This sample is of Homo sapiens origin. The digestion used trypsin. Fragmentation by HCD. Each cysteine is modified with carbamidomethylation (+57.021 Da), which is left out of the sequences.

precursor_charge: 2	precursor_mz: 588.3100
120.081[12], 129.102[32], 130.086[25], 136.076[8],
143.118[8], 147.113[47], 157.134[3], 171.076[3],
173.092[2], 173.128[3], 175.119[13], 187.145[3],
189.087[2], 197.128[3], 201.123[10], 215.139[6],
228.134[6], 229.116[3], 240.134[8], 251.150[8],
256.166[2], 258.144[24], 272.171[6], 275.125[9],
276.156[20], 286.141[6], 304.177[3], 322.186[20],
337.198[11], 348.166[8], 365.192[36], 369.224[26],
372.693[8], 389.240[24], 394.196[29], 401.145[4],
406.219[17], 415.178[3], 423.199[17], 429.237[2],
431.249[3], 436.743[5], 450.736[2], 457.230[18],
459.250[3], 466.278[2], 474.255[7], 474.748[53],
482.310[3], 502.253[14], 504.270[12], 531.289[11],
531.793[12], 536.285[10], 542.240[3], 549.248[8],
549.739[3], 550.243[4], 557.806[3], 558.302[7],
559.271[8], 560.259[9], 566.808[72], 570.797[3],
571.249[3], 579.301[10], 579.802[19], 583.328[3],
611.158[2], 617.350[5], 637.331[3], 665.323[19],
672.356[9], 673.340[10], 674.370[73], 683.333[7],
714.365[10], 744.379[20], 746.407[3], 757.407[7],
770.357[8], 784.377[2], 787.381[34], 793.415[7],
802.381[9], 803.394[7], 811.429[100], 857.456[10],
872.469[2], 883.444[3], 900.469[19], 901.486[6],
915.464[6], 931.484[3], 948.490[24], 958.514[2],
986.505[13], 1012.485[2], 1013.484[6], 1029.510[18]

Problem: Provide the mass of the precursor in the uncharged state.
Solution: Taking the proton mass 1.00728 off the m/z and then multiplying by 2 gives 1174.605 Da.

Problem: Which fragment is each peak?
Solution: 147.113 -> y1 +K, 276.156 -> y2 +E, 389.240 -> y3 +L, 504.270 -> y4 +D, 617.350 -> y5 +I, 674.370 -> y6 +G, 811.429 -> y7 +H, 406.219 -> y7 2+, 948.490 -> y8 +H, 474.748 -> y8 2+, 531.289 -> y9 2+ +L, 228.134 -> b2 +[+43.0058]-AL, 365.192 -> b3 +H, 502.253 -> b4 +H, 559.271 -> b5 +G, 672.356 -> b6 +I, 787.381 -> b7 +D, 394.196 -> b7 2+, 900.469 -> b8 +L, 450.736 -> b8 2+, 1029.510 -> b9 +E, 129.102 -> y1-H2O, 130.086 -> y1-NH3, 258.144 -> y2-H2O, 793.415 -> y7-H2O, 337.198 -> a3, 474.255 -> a4, 872.469 -> a8, 579.301 -> parent-H2O 2+, 579.802 -> parent-NH3 2+, 201.123 -> int(ID-CO), 229.116 -> int(ID), 251.150 -> int(LH), 275.125 -> int(HH), 286.141 -> int(GID), 423.199 -> int(HGID), 531.793 -> y9 2+ isotope

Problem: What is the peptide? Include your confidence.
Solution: [+43.0058]-ALHHGIDLEK
Reliability: firm, 99%
Not ruled out: none found

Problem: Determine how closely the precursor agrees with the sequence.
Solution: The error is -3.4 ppm relative to the theoretical m/z of 588.3120.

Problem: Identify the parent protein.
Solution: Aspartate--tRNA ligase, cytoplasmic (DARS1, P14868), residues 442 to 451.

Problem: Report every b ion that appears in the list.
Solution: b2, b3, b4, b5, b6, b7, b8 and b9.